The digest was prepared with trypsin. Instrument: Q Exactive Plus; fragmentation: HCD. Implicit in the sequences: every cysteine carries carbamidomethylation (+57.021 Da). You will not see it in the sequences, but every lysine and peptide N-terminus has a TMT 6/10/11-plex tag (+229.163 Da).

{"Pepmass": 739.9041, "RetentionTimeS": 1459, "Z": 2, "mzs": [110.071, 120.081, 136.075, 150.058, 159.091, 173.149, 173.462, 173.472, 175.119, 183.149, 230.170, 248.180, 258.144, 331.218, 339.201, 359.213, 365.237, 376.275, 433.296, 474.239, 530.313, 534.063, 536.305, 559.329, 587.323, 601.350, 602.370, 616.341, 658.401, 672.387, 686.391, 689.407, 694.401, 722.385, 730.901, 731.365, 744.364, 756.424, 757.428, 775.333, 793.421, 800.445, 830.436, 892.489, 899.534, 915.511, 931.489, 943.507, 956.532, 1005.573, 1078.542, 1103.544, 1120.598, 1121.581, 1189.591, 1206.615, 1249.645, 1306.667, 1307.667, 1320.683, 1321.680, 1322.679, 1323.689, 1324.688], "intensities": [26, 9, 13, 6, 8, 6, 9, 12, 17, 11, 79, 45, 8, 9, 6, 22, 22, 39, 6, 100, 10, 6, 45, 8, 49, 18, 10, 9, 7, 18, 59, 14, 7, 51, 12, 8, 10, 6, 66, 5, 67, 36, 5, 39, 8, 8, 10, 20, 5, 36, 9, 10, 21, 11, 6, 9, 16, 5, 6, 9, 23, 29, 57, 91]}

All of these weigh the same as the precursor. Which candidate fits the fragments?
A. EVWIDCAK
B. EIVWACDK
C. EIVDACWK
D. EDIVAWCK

D, that is, EDIVAWCK. b and y ions matched to peaks: 5 for A, 5 for B, 8 for C and 14 for D.

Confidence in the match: 99%
Interpreted peaks:
ion	m/z
immonium W	159.09
intact tag	230.17
a1	331.22
b1	359.21
y1	376.28
b2	474.24
y2	536.31
a3	559.33
b3	587.32
b4	686.39
y3	722.39
p-H2O++	730.90
b5	757.43
y4	793.42
y5	892.49
a6	915.51
b6	943.51
y6	1005.57
b7	1103.54
y7	1120.60